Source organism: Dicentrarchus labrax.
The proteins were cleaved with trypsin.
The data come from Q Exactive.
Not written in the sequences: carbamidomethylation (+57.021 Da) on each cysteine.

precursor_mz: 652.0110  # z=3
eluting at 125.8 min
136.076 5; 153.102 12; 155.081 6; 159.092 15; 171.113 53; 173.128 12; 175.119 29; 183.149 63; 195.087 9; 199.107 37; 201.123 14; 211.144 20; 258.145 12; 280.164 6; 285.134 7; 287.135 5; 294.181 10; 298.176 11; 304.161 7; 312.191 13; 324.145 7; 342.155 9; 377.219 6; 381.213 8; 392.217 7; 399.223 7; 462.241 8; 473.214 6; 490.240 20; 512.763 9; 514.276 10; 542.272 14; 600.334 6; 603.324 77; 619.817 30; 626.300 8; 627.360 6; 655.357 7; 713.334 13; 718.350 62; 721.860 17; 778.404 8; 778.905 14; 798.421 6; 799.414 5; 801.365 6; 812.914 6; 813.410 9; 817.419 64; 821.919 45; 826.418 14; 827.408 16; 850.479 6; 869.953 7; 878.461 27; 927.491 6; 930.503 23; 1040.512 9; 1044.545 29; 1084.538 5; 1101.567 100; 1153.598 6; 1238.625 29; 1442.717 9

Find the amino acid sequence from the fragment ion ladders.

For the precursor at m/z 652.0110 in charge state 3+, the neutral mass is 1953.011 Da.

Here is the y series, read from the C-terminus and starting from water plus a proton (19.018):
y1 175.119: +156.101 = R
y2 304.161: +129.042 = E
y3 490.240: +186.079 = W
y4 603.324: +113.084 = L/I
y5 718.350: +115.026 = D
y6 817.419: +99.069 = V
y7 930.503: +113.084 = L/I
y8 1044.545: +114.042 = N
y9 1101.567: +57.022 = G
y10 1238.625: +137.058 = H
y12 1442.717: +204.092 = possibly F + G
From the end of the y ladder to the whole peptide (MH+): 511.30 = a stretch of undetermined residues

We read the b series from the N-terminus, starting from a proton (1.007):
b2 199.107: +198.100 = possibly P + T
b3 312.191: +113.084 = L/I
b4 399.223: +87.032 = S

b 399.223 plus y 1442.717 differs from the neutral mass plus two protons by 113.09 = L/I

Reading, N- to C-terminus: [gap 198.100]LSL[gap 204.092]HGNLVDLWER (unresolved stretches are given as masses). L is written for L/I.

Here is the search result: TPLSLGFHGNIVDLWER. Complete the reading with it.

- TP: calculated 198.100, observed 198.100
- GF: calculated 204.090, observed 204.092
Its calculated mass is 1953.011 Da, and the precursor gives 1953.011.

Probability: 99%
Annotation: W immonium (159.09) | a2 (171.11) | internal-LS-CO (173.13) | y1 (175.12) | internal-PL-CO (183.15) | internal-HG (195.09) | b2 (199.11) | internal-LS (201.12) | internal-PL (211.14) | internal-SLG (258.15) | internal-PLS-H2O (280.16) | internal-FH (285.13) | y2-NH3 (287.14) | b3-H2O (294.18) | internal-PLS (298.18) | y2 (304.16) | b3 (312.19) | internal-GFH (342.16) | b4-H2O (381.21) | b4 (399.22) | y3-NH3 (473.21) | y3 (490.24) | b10 2+ (512.76) | y4 (603.32) | y10 2+ (619.82) | y5 (718.35) | y12 2+ (721.86) | y13 2+ (778.40) | y13 2+ isotope (778.91) | y6-H2O (799.41) | y14-H2O 2+ (812.91) | y14-NH3 2+ (813.41) | y6 (817.42) | y14 2+ (821.92) | y15-NH3 2+ (869.95) | y15 2+ (878.46) | y7 (930.50) | y8 (1044.55) | y9-NH3 (1084.54) | y9 (1101.57) | y10 (1238.63) | y12 (1442.72)